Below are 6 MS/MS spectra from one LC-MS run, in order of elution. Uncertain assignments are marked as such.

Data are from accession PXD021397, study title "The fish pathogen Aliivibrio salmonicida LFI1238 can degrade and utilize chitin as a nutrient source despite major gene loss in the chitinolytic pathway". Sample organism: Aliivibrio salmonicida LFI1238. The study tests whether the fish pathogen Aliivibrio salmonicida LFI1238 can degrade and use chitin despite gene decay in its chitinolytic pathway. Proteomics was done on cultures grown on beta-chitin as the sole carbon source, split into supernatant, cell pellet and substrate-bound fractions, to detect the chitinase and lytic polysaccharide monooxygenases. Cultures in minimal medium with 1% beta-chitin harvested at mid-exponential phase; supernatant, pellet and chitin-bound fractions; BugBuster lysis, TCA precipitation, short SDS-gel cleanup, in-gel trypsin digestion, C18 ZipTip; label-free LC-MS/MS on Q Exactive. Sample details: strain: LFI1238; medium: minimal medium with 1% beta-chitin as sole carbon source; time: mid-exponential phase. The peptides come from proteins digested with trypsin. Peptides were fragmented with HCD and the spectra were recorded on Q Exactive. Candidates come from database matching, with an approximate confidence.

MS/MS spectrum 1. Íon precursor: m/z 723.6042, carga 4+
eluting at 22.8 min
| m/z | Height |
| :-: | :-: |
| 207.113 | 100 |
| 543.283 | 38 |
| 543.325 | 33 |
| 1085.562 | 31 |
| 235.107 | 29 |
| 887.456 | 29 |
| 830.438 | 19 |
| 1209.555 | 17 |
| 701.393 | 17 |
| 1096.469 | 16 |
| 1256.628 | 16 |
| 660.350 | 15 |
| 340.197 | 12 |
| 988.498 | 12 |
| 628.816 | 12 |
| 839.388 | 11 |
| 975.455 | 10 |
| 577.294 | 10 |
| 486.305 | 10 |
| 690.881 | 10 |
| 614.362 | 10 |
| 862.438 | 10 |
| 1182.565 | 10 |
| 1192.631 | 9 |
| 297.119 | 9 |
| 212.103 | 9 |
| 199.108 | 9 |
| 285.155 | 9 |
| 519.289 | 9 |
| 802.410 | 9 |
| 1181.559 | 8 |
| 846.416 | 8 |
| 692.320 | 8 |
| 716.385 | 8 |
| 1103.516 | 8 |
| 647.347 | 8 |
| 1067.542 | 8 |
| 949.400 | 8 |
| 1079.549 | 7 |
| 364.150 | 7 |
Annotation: y4 (543.33) | y5 (614.36) | y6 (701.39) | y7 (830.44) | y8 (887.46) | y9 (988.50) | y10 (1085.56) | y10++ (543.28) | y12 (1256.63) | y12++ (628.82) | b2 (235.11) | b3 (364.15) | b8 (949.40) | b9 (1096.47) | b10 (1209.56) | y10-H2O (1067.54) | y11-NH3 (1182.57) | a2 (207.11) | a10 (1181.56) | PT internal (199.11) | NP internal (212.10) | IGN internal (285.16)
Best candidate: AYEAENRDFLQGQIGNPTGESAPNK[Carbamidomethyl]K [0.65] / AYEAENRDFLQGQIGNPTGESAPNKK[Carbamidomethyl] [0.05]
The fragments leave the site open.
Neutral mass: 2890.388 Da

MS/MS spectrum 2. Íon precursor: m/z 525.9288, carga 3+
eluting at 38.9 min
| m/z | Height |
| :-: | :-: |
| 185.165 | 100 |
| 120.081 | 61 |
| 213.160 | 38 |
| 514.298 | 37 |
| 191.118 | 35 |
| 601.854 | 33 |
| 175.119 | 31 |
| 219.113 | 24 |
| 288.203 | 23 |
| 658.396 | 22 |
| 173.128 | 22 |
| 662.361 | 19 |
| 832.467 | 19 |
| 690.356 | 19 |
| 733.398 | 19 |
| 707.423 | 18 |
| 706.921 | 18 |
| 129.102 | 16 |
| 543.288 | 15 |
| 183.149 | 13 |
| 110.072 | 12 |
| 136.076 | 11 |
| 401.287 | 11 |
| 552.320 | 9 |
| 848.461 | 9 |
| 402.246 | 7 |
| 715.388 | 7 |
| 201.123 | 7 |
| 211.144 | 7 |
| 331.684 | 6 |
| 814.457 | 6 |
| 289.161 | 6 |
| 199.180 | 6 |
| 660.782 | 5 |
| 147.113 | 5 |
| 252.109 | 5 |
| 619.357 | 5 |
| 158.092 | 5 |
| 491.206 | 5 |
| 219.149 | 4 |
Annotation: y1 (175.12) | y2 (288.20) | y4 (514.30) | b2 (213.16) | y1-NH3 (158.09) | a2 (185.17)
Best candidate: VILVGNLGQDPEIR, carrying an iron(III) ion in place of three protons (+52.911 Da) at an undetermined site [0.40]
Neutral mass: 1574.765 Da

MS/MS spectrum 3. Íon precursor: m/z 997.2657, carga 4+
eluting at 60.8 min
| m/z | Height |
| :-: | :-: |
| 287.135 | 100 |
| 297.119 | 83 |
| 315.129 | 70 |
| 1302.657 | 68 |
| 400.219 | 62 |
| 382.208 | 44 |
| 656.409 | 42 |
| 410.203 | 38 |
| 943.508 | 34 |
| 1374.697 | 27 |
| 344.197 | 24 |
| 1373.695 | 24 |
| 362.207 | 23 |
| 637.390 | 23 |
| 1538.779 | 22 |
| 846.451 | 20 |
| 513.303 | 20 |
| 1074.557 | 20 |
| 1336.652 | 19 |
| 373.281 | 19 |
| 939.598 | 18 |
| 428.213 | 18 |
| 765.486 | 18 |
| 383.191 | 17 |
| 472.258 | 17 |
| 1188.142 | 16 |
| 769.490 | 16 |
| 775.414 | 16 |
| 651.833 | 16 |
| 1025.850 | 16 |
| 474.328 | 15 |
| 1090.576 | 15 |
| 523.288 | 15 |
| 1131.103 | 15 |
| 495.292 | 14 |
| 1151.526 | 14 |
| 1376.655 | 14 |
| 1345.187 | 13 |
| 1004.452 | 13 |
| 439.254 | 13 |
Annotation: y3 (373.28) | y7 (846.45) | y8 (943.51) | y8++ (472.26) | y9 (1090.58) | y11 (1302.66) | y11++ (651.83) | y12 (1373.70) | y18++ (1074.56) | y19++ (1131.10) | y23++ (1345.19) | LFT-H2O internal (344.20) | LFT internal (362.21) | QAVE internal (428.21) | y12 isotope (1374.70)
Best candidate: EPQAVERAM[Oxidation]LREGQ[Deamidated]ILFTYLHLAPDFPQTEDLIK [0.35] / EPQAVERAM[Oxidation]LREGQILFTYLHLAPDFPQTEDLIK at M+1 [0.30] / EPQ[Deamidated]AVERAM[Oxidation]LREGQILFTYLHLAPDFPQTEDLIK [0.25]
Either deamidation, or the instrument picked a heavier isotope.
Protein match: Alanine dehydrogenase (aladh, B6ENN0); Neutral mass: 3985.034 Da

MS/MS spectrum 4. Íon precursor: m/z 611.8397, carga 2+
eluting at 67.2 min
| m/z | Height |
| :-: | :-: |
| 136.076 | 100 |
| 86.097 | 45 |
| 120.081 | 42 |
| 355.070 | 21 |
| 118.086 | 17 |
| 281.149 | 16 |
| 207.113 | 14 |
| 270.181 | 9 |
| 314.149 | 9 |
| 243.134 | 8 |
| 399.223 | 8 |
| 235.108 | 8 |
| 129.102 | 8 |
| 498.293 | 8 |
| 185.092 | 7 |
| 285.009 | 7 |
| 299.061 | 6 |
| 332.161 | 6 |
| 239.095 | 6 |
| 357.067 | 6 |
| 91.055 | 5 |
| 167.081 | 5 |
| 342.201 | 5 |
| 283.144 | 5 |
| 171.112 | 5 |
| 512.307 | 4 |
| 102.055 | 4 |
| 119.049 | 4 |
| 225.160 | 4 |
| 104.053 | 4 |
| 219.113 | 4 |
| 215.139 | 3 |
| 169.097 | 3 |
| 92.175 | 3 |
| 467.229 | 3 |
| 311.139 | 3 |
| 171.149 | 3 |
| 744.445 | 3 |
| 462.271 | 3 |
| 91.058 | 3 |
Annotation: y1 (118.09) | y2 (281.15) | b2 (171.11) | b3 (270.18) | b5 (512.31) | PS-H2O internal (167.08) | PS internal (185.09) | SF-CO internal (207.11) | LE-CO internal (215.14) | SF internal (235.11) | LE internal (243.13) | FY-CO internal (283.14) | FY internal (311.14) | PSF-H2O internal (314.15) | PSF internal (332.16) | VLE internal (342.20) | GVLE internal (399.22) | L/I immonium (86.10) | E immonium (102.06) | F immonium (120.08) | Y immonium (136.08)
Best candidate: IGVLEVPSFYV [0.65]
Neutral mass: 1221.665 Da

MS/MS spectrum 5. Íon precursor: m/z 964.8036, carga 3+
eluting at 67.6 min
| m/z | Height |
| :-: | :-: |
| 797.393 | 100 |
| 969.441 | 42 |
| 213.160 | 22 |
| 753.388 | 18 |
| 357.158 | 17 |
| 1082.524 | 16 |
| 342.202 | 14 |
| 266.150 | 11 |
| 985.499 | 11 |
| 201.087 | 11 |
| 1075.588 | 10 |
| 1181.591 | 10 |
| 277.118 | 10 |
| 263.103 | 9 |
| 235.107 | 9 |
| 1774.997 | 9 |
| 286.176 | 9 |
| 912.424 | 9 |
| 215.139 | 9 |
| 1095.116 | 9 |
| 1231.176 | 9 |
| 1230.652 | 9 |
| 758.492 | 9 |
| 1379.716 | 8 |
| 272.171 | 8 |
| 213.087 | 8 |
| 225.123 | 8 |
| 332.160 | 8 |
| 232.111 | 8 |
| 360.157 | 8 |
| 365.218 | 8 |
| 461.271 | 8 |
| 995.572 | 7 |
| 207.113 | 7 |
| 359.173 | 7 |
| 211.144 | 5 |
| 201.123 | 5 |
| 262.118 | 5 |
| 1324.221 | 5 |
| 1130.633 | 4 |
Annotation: y6 (797.39) | y7 (912.42) | y8 (969.44) | y9 (1082.52) | y10 (1181.59) | y17++ (985.50) | b2 (201.09) | AY-CO internal (207.11) | DP internal (213.09) | VL internal (213.16) | TL internal (215.14) | AY internal (235.11) | FE internal (277.12) | PAY internal (332.16) | PVC[Carbamidomethyl] internal (357.16) | VC[Carbamidomethyl]V internal (359.17)
Best candidate: EAFETLTELGYPVC[Carbamidomethyl]VVLGDPAYYQR at M+2 [0.90]
Chemical formula: C132H196N30O41S; Intensity explained: 60%; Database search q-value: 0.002; Protein match: Acetyltransferase (VSAL_I0608, B6ENF2); Neutral mass: 2891.389 Da (M+2 peak); Stretches of unproven order: E1-A2, F3-E8, L9-V15, P20-R25

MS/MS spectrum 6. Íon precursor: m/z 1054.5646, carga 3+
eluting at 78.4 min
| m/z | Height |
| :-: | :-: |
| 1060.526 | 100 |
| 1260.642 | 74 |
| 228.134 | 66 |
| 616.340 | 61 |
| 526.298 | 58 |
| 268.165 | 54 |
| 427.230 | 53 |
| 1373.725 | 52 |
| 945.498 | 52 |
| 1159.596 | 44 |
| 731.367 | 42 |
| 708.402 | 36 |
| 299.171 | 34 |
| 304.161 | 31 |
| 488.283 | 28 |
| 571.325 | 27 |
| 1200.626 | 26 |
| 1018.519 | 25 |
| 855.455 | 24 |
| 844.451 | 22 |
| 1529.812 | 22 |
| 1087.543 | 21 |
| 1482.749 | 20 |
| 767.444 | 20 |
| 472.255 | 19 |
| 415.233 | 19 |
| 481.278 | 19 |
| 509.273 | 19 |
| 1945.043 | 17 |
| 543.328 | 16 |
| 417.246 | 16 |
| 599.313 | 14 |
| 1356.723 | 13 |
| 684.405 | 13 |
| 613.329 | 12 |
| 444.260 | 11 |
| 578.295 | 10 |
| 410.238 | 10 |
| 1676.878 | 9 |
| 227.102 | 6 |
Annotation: y2 (304.16) | y3 (417.25) | y4 (488.28) | y5 (616.34) | y6 (731.37) | y7 (844.45) | y8 (945.50) | y9 (1060.53) | y10 (1159.60) | y11 (1260.64) | y12 (1373.73) | y14 (1529.81) | y15 (1676.88) | b2 (228.13) | b3 (299.17) | b4 (427.23) | b5 (526.30) | b6 (613.33) | b8 (855.46) | b9 (1018.52) | y5-NH3 (599.31) | b5-NH3 (509.27) | b7-H2O (708.40) | b10-H2O (1087.54) | b11-H2O (1200.63) | PVA internal (268.17) | PVAF internal (415.23) | PVAFG internal (472.26) | PVAFGV internal (571.33)
Best candidate: [Carbamidomethyl]-GLAQVSLEYSIPVAFGVLTVDTIDQAIER [0.75]
Neutral mass: 3160.672 Da